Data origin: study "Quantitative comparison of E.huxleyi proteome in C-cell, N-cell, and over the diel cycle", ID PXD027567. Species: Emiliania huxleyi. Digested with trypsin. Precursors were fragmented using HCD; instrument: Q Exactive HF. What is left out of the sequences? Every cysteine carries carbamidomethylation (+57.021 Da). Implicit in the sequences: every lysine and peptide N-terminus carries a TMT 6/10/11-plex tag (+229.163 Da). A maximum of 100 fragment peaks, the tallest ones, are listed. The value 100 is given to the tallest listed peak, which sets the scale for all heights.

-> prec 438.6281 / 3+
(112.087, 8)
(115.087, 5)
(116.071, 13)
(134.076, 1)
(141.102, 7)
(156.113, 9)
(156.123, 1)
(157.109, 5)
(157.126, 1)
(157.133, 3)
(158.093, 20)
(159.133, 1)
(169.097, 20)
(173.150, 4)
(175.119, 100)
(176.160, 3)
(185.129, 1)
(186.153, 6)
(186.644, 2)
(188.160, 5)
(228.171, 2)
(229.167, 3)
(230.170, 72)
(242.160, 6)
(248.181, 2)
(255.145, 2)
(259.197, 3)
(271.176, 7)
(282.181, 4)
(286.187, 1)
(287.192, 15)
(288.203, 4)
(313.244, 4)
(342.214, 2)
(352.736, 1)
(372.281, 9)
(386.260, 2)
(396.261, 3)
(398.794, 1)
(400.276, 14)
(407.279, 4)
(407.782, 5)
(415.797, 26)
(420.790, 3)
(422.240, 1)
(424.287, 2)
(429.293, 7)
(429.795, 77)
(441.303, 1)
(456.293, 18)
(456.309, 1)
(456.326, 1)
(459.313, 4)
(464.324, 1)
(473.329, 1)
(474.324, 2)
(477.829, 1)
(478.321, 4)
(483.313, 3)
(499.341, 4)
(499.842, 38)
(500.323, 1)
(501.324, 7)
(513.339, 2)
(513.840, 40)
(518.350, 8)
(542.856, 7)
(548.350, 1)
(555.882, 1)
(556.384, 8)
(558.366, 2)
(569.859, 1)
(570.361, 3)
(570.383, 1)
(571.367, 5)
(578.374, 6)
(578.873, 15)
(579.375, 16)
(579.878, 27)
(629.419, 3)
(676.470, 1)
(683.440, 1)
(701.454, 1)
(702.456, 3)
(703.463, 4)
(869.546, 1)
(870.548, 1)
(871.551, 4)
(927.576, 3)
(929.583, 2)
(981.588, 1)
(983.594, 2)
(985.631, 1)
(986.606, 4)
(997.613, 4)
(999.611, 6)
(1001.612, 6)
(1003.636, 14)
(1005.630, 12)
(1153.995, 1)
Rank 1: GITKPAIR
Conf.: high
Elemental formula: C54[13C]8H110N14[15N]2O14
Mass error: +2.1 ppm
Cleavages seen: 7 of 7
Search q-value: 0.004
Specificity: one end was not made by the enzyme
Order not shown by the fragments: none
Marked peaks:
  175.119 y_1+
  429.795 b_4++
  230.170 intact tag
  513.840 b_6++
  158.093 y_1-NH3+
  169.097 internal PA
  456.293 y_4+
  287.192 b_1+
  400.276 b_2+
  372.281 a_2+
  112.087 imm. R-NH3
  141.102 internal PA-CO
  501.324 b_3+
  271.176 y_2-NH3+
  157.109 y_1-H2O+
  478.321 b_5++
  282.181 internal PAI
  288.203 y_2+
  459.313 internal TK
  407.279 y_5++
  157.133 internal AI-CO
  483.313 b_3-H2O+
  259.197 a_1+
  420.790 b_4-H2O++
  342.214 y_3-NH3+
  441.303 internal TK-H2O
  570.383 b_7++
  185.129 internal AI
  473.329 a_3+